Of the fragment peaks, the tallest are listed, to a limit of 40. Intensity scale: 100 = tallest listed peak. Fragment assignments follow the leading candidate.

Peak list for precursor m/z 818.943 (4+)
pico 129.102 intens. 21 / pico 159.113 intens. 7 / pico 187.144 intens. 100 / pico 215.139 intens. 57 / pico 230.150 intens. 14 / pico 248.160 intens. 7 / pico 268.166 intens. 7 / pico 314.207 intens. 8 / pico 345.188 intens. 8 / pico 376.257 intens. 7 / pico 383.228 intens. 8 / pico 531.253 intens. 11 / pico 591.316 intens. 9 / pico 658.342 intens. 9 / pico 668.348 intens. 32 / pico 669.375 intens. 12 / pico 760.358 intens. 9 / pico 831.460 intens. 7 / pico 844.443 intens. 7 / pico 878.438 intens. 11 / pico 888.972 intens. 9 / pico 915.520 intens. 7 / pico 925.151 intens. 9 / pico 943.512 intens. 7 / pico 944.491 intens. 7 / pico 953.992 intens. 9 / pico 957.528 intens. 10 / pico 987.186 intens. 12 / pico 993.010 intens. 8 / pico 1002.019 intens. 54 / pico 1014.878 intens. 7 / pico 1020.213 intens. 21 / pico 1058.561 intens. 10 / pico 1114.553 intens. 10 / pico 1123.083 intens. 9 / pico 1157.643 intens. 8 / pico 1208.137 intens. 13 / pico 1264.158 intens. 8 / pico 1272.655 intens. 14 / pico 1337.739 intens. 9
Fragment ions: 248.160 is y2+ +TK, 376.257 is y3+ +K, 831.460 is y13++, 888.972 is y14++ +D, 1002.019 is y16++ +PE, 668.348 is y16+++, 1058.561 is y17++ +L, 1123.083 is y18++ +E, 1208.137 is y20++ +GL, 1272.655 is y21++ +E, 925.151 is y23+++ +TK, 987.186 is y25+++ +SV, 1020.213 is y26+++ +V, 215.139 is b2+ +TL, 314.207 is b3+ +V, 915.520 is b9+, 1157.643 is b11+ +LE, 129.102 is y1-H2O+, 230.150 is y2-H2O+, 944.491 is y15-H2O++, 993.010 is y16-H2O++, 383.228 is b4-H2O+, 187.144 is a2+
Top hit: TLVSVTKEGLELPEDEEEKKKQEEKKTK (probable, 90%)
Modified residues: none; Intensity explained: 75%; Backbone bonds with an ion: 13 of 27; Protein match: Heat shock protein HSP 90-alpha (HSP90AA1, P07900); Residues: 540-567; Protein's organism: Homo sapiens; Observed mass: 3271.743 Da; Order taken from the database: T1-L2, S4-V5, T6-K7, P13-E14, E16-K25, T27-K28

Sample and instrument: Sample species: Homo sapiens. The sample: clinical group: histologically normal; time: fetal; material: ovary; extract: basic reversed-phase peptide fractionation; method: basic reversed-phase fractionation, LTQ Orbitrap Elite; fraction: 03. The digest was prepared with trypsin. Fragmentation type: HCD.